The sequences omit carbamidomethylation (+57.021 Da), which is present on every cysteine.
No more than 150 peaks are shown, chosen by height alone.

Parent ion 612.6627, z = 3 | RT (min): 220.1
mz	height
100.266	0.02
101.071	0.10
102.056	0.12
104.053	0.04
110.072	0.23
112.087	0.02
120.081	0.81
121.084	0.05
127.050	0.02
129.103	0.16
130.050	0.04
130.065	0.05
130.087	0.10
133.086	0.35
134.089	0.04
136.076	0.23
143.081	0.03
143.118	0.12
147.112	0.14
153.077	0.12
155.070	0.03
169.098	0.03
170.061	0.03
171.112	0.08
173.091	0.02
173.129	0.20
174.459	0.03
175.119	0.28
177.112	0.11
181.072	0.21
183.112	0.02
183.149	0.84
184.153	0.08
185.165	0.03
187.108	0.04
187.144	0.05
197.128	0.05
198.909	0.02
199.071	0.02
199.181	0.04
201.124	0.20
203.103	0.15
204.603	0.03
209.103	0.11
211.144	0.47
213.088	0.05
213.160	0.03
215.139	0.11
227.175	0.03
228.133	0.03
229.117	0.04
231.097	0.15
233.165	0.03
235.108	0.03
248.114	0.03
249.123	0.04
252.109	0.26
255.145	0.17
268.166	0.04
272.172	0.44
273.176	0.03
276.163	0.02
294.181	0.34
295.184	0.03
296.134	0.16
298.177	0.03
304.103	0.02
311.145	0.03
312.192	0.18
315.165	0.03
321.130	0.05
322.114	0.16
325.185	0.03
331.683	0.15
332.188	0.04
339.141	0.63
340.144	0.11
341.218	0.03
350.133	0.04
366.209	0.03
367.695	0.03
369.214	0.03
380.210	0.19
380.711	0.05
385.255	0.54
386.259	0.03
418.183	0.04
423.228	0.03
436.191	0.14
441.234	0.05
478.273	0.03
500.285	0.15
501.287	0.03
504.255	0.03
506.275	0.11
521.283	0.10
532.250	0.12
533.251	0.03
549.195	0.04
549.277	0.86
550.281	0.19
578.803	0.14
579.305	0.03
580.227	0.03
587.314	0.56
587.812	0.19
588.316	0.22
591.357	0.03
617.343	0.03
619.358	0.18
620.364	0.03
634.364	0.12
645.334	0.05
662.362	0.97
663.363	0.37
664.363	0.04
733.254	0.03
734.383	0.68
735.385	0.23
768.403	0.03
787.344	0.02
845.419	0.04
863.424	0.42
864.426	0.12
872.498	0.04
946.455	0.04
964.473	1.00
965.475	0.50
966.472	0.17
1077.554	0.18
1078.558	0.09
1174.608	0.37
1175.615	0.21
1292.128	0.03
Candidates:
1. [Carbamyl]-HASPILPITEFSDIPR - confident
Elemental formula: C83H130N22O25 | Calculated mass: 1834.9577 Da | Precursor mass error: +4.6 ppm | Matched intensity: 80% | Cleavages seen: 15 of 15 | Protein: Lamina-associated polypeptide 2, isoforms beta/gamma (TMPO, P42167) | Protein positions: 304-319 | Species: Homo sapiens
Fragment annotation: y1+ +R at 175.119, y2+ +P at 272.172, y3+ +I at 385.255, y4+ +D at 500.285, y5+ +S at 587.314, y6+ +F at 734.383, y6++ at 367.695, y7+ +E at 863.424, y8+ +T at 964.473, y9+ +I at 1077.554, y10+ +P at 1174.608, b1+ +[Carbamyl]-H at 181.072, b2+ +A at 252.109, b3+ +S at 339.141, b4+ +P at 436.191, b5+ +I at 549.277, b6+ +L at 662.362, b6++ at 331.683, b7++ +P at 380.210, b8+ +I at 872.498, y2-NH3+ at 255.145, y7-H2O+ at 845.419, y8-H2O+ at 946.455, y10-H2O++ at 578.803, b3-H2O+ at 321.130, b4-H2O+ at 418.183, b9-H2O++ at 478.273, a1+ at 153.077, a3+ at 311.145, a5+ at 521.283, a6+ at 634.364, internal PI-CO at 183.149, internal IT-CO at 187.144, internal IT-H2O at 197.128, internal IL-CO at 199.181, internal DI-CO at 201.124, internal TE-CO at 203.103, internal PI at 211.144, internal TE-H2O at 213.088, internal IT at 215.139, internal IL at 227.175, internal DI at 229.117, internal TE at 231.097, internal FS at 235.108, internal PIT-H2O at 294.181, internal SPI at 298.177, internal PIT at 312.192, internal FSD at 350.133, internal ASPI at 369.214, internal PITE at 441.234, E immonium at 102.056, H immonium at 110.072, R-NH3 immonium at 112.087, F immonium at 120.081, F immonium isotope at 121.084, internal PI-CO isotope at 184.153, y2+ isotope at 273.176, internal PIT-H2O isotope at 295.184, b6++ isotope at 332.188, b3+ isotope at 340.144, b7++ isotope at 380.711, y3+ isotope at 386.259, y4+ isotope at 501.287, b5+ isotope at 550.281, y10-H2O++ isotope at 579.305, y5+ isotope at 588.316, b6+ isotope at 663.363, b6+ 2nd isotope at 664.363, y6+ isotope at 735.385, y7+ isotope at 864.426, y8+ isotope at 965.475, y8+ 2nd isotope at 966.472, y9+ isotope at 1078.558, y10+ isotope at 1175.615

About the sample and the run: Sample source (organism): Homo sapiens. Recorded for this sample: material: cell line; strain: TOV112DR. Protease used: trypsin. How were the ions fragmented? By HCD.